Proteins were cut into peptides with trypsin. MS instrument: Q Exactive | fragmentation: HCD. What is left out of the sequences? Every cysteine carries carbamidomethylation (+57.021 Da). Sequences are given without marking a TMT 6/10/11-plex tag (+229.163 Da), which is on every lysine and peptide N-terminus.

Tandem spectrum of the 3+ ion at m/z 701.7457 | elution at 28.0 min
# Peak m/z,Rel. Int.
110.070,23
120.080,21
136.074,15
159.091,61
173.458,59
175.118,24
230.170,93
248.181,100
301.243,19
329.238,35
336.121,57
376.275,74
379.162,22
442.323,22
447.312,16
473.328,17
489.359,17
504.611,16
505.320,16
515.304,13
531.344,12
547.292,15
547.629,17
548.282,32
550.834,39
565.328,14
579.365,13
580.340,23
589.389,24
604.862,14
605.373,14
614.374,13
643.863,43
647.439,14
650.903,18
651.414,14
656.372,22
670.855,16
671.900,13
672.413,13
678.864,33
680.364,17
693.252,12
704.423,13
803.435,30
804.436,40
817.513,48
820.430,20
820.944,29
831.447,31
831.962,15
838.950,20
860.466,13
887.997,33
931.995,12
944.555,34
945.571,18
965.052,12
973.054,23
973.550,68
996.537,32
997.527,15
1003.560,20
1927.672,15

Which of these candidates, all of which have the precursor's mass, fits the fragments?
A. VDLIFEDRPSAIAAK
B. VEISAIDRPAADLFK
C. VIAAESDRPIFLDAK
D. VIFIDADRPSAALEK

The answer is D. Totals of matched b and y ions: 6 for A, 3 for B, 6 for C and 13 for D.

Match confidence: 99%
Fragment ions: 376.28 is y1 +K, 505.32 is y2 +E, 944.56 is y7, 550.83 is y8(2+) +R, 643.86 is y10(2+) +AD, 831.45 is y13(2+) +FID, 888.00 is y14(2+) +I, 329.24 is b1 +V, 442.32 is b2 +I, 589.39 is b3 +F, 817.51 is b5 +ID, 1003.56 is b7 +AD, 580.34 is b8(2+) +R, 672.41 is y4-NH3, 301.24 is a1, 120.08 is Imm-F, 230.17 is cleaved tag